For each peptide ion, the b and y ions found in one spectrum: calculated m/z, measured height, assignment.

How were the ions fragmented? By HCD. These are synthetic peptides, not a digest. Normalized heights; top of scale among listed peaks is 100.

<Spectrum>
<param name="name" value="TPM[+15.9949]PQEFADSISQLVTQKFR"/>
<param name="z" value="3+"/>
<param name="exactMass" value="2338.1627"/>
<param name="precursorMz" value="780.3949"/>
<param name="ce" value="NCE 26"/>
<mz>175.119 199.108 322.187 340.198 346.143 389.732 446.274 450.282 510.303 553.819 571.254 578.341 653.878 679.389 700.297 711.391 746.910 778.457 820.444 847.365 884.965 891.541 948.994 997.521 1019.600 1071.038 1106.632 1120.462</mz>
<intensity>9 6 5 2 7 4 5 3 4 11 1 5 11 21 4 5 3 23 8 2 2 12 4 100 6 13 12 5</intensity>
<label>"y1" "b2" "y2" "y5++" "b3" "y6++" "y7++" "y3" "y8++" "y9++" "b5" "y4" "y11++" "y5" "b6" "y12++" "y13++" "y6" "y14++" "b7" "y15++" "y7" "y16++" "y17++" "y8" "y18++" "y9" "b10"</label>
</Spectrum>

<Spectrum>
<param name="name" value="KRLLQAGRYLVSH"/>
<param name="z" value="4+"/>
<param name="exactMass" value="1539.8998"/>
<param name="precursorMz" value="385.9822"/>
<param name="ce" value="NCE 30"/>
<mz>156.077 199.647 243.109 256.189 285.203 308.535 342.177 398.287 400.584 416.227 433.607 451.746 455.261 471.609 511.371 515.775 543.830 572.317 600.372 618.325 649.906 831.447 902.484</mz>
<intensity>77 3 40 12 3 2 12 4 4 29 2 100 3 28 11 27 2 2 12 3 7 3 1</intensity>
<label>"y1" "b3++" "y2" "b4++" "b2" "b8+++" "y3" "b3" "b10+++" "y7++" "b11+++" "y8++" "y4" "y12+++" "b4" "y9++" "b9++" "y10++" "b10++" "y5" "b11++" "y7" "y8"</label>
</Spectrum>

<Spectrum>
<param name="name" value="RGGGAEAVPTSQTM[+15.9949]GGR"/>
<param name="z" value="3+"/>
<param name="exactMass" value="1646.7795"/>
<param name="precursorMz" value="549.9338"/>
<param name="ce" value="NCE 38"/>
<mz>175.119 264.630 289.162 300.148 328.173 399.210 436.197 475.722 528.253 537.245 599.290 665.304 698.358 752.336 853.383 950.436</mz>
<intensity>3 2 5 2 1 8 4 12 77 10 100 5 39 17 14 20</intensity>
<label>"y1" "b6++" "y3" "b7++" "b4" "b5" "y4" "y9++" "b6" "y5" "b7" "y6" "b8" "y7" "y8" "y9"</label>
</Spectrum>

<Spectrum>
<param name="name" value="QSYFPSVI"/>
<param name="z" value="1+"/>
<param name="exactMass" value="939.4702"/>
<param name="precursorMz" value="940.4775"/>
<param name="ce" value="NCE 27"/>
<mz>216.098 231.170 318.202 379.161 415.255 526.230 562.324 623.282 710.314 725.387 809.383</mz>
<intensity>11 7 2 40 100 22 27 2 3 1 9</intensity>
<label>"b2" "y2" "y3" "b3" "y4" "b4" "y5" "b5" "b6" "y6" "b7"</label>
</Spectrum>

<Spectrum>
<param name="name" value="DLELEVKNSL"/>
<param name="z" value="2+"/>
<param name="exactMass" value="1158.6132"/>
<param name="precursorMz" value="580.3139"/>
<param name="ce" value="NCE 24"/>
<mz>132.102 219.134 229.118 333.177 358.161 401.737 461.272 466.258 471.245 514.767 522.800 560.340 600.288 689.383 699.356 802.467 827.451 931.509 941.494 1028.526</mz>
<intensity>16 19 84 7 100 3 45 15 34 17 2 52 24 71 15 74 3 42 13 14</intensity>
<label>"y1" "y2" "b2" "y3" "b3" "y7++" "y4" "y8++" "b4" "b9++" "y9++" "y5" "b5" "y6" "b6" "y7" "b7" "y8" "b8" "b9"</label>
</Spectrum>

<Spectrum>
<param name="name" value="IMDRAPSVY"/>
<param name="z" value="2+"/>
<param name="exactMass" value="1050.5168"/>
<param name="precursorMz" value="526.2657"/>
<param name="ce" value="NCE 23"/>
<mz>182.081 245.132 281.150 342.679 360.159 386.195 435.729 465.234 516.260 536.271 587.297 684.350 692.373 771.382 807.400 870.450 938.440</mz>
<intensity>73 8 11 1 1 6 22 8 3 1 11 2 2 35 37 100 17</intensity>
<label>"y1" "b2" "y2" "b6++" "b3" "b7++" "b8++" "y4" "b4" "y5" "b5" "b6" "y6" "b7" "y7" "b8" "y8"</label>
</Spectrum>

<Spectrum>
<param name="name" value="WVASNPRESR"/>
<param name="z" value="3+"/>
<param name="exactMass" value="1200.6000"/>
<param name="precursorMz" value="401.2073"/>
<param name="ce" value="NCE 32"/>
<mz>175.119 262.151 286.155 322.677 379.699 391.194 423.215 444.224 458.733 508.268 644.347 655.320</mz>
<intensity>19 20 3 10 4 4 24 1 90 100 3 3</intensity>
<label>"y1" "y2" "b2" "y5++" "y6++" "y3" "y7++" "b4" "y8++" "y9++" "y5" "b6"</label>
</Spectrum>

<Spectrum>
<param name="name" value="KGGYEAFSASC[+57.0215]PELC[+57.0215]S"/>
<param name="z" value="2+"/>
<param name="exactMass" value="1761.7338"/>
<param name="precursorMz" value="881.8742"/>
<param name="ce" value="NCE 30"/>
<mz>106.050 266.081 379.165 406.208 456.217 499.733 535.251 579.748 605.260 606.288 692.796 749.338 753.357 765.291 840.389 852.323 911.426 998.458 1158.488 1384.584 1497.668</mz>
<intensity>2 100 24 3 3 4 13 3 72 21 11 3 32 11 16 3 29 23 75 17 11</intensity>
<label>"y1" "y2" "y3" "b4" "b9++" "b10++" "b5" "b11++" "y5" "b6" "b13++" "b14++" "b7" "y6" "b8" "y7" "b9" "b10" "b11" "b13" "b14"</label>
</Spectrum>

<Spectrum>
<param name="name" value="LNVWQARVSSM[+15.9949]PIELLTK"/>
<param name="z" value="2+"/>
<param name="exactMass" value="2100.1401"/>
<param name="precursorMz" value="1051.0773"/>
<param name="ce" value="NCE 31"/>
<mz>147.113 228.134 248.160 327.203 361.245 474.329 603.371 641.341 644.827 693.353 749.895 813.508 814.417 868.479 870.959 887.980 927.501 937.514 967.547 978.025 1054.579 1141.611 1288.647 1498.783 1627.826 1740.910 1853.994 1955.042</mz>
<intensity>38 57 86 24 43 57 29 14 24 14 33 33 43 14 24 10 10 10 29 10 33 19 100 10 24 19 14 5</intensity>
<label>"y1" "b2" "y2" "b3" "y3" "y4" "y5" "b5" "b11++" "b12++" "b13++" "y7" "b14++" "b7" "b15++" "y15++" "b16++" "y16++" "b8" "b17++" "b9" "b10" "b11" "b13" "b14" "b15" "b16" "b17"</label>
</Spectrum>

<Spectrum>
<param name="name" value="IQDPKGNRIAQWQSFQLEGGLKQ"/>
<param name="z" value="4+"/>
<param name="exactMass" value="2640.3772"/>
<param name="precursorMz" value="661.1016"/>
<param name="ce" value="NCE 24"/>
<mz>147.076 242.150 275.171 357.177 372.716 436.745 445.277 502.298 510.280 512.607 541.618 590.641 611.339 631.341 633.327 671.022 704.378 744.425 768.408 811.924 832.443 872.484 885.458 949.487 1006.029 1184.114</mz>
<intensity>100 8 23 23 15 8 8 85 8 23 31 8 31 85 38 15 15 77 46 69 15 31 62 77 15 15</intensity>
<label>"y1" "b2" "y2" "b3" "y7++" "y8++" "y4" "y5" "y9++" "b13+++" "b14+++" "b15+++" "b11++" "y6" "b16+++" "b17+++" "b12++" "y7" "b13++" "b14++" "b22+++" "y8" "b15++" "b16++" "b17++" "b21++"</label>
</Spectrum>

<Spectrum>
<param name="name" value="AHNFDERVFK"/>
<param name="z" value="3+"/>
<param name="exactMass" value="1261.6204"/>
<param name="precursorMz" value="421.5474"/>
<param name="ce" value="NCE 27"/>
<mz>147.113 209.103 275.179 294.181 323.146 339.700 393.250 397.214 435.696 470.215 470.748 485.230 527.769 549.351 558.765 585.242 596.299 678.393 793.420 940.489 969.454</mz>
<intensity>14 54 4 5 8 100 2 1 10 3 9 10 34 3 5 24 7 4 11 3 1</intensity>
<label>"y1" "b2" "y4++" "y2" "b3" "y5++" "y3" "y6++" "b7++" "b4" "y7++" "b8++" "y8++" "y4" "b9++" "b5" "y9++" "y5" "y6" "y7" "b8"</label>
</Spectrum>